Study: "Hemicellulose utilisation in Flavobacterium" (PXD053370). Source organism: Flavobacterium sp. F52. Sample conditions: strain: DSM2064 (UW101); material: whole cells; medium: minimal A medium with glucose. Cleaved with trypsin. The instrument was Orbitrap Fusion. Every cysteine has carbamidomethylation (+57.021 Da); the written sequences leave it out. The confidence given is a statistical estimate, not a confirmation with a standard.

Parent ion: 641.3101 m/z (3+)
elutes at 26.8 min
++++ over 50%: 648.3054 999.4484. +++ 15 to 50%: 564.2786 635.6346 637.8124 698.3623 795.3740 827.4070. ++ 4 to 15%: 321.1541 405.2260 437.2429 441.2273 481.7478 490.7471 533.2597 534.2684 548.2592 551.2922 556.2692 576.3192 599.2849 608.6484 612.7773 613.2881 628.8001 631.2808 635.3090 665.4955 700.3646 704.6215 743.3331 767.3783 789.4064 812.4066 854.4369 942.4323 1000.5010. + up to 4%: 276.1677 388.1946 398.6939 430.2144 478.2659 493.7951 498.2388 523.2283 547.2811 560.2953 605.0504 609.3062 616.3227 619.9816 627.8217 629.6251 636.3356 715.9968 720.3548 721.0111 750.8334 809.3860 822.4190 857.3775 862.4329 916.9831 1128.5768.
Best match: RFTQDFKGDEFNVYR - 0.99
Modifications: none
Chemical formula: C87H124N24O26
Calculated monoisotopic mass: 1920.9119 Da
Precursor error: -1.8 ppm
Explained intensity: 74%
Bonds covered: 9 of 14
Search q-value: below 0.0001
What each peak is:
y3	437.2429
y4	551.2922
y5	698.3623
y6	827.4070
y7	942.4323
y8	999.4484
y9++	564.2786
y10++	637.8124
b3	405.2260
b5	648.3054
b6	795.3740
b8++	490.7471
b9++	548.2592
b10++	612.7773
b12++	743.3331
y2-NH3	321.1541
y4-NH3	534.2684
y6-H2O	809.3860
y10-H2O++	628.8001
y12-NH3++	750.8334
b3-NH3	388.1946
b5-NH3	631.2808
b8-H2O++	481.7478
a6	767.3783
prec-H2O+++	635.3090
prec-NH3+++	635.6346
int(FK)	276.1677